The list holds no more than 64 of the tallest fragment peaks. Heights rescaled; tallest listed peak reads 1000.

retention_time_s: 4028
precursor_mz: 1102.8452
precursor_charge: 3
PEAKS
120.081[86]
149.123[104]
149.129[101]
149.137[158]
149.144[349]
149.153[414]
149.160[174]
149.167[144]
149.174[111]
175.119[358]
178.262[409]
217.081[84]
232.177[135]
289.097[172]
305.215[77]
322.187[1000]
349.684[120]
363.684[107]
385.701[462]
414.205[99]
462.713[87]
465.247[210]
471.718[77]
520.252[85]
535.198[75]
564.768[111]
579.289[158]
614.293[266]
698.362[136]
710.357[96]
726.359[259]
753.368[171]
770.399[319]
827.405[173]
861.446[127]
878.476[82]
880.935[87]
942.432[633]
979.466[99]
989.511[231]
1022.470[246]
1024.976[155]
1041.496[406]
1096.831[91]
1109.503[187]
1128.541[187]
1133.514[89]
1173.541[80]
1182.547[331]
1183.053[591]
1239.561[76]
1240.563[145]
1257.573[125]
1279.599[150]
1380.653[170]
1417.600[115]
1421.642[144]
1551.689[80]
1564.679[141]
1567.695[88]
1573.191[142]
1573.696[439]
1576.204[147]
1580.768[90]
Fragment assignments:
175.119,y1 +R
322.187,y2 +F
614.293,y4 +YE
770.399,y5 +R
385.701,y5++
520.252,y8++ +PGD
880.935,y15++
1024.976,y17++ +C(+57.02)Q
1182.547,y20++ +VSE
465.247,b1 +(+304.21)-C(+57.02)
579.289,b2 +N
726.359,b3 +F
827.405,b4 +T
942.432,b5 +D
1041.496,b6 +V
1128.541,b7 +S
1257.573,b8 +E
1417.600,b9 +C(+57.02)
753.368,y5-NH3
1022.470,y8-NH3
1109.503,y9-NH3
1279.599,y11-NH3
1380.653,y12-NH3
1580.768,y14-NH3
1173.541,y20-H2O++
1239.561,b8-H2O
1240.563,b8-NH3
698.362,a3
1096.831,p-NH3+++
217.081,internal TD
289.097,internal C(+57.02)Q
120.081,imm F
305.215,tag ion
1183.053,y20++ isotope
Sequences that fit:
  (+304.21)-C(+57.02)NFTDVSEC(+57.02)QYTVTGLSPGDRYEFR as its M+1 isotope, probability 0.90
Modifications: a TMTpro tag on the N-terminus, carbamidomethylation on C1 and carbamidomethylation on C9
Cleavages seen: 15 of 24
Protein match: Titin (Ttn, A2ASS6)
Location: 29692-29716
Precursor neutral mass: 3305.514 Da (M+1 peak)

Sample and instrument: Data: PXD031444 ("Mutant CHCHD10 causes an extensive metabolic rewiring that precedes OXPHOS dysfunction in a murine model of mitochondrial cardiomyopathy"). Source organism: Mus musculus. Experimental condition: material: heart. Enzymatic digestion was performed using trypsin. Which instrument and fragmentation? Orbitrap Fusion Lumos and HCD.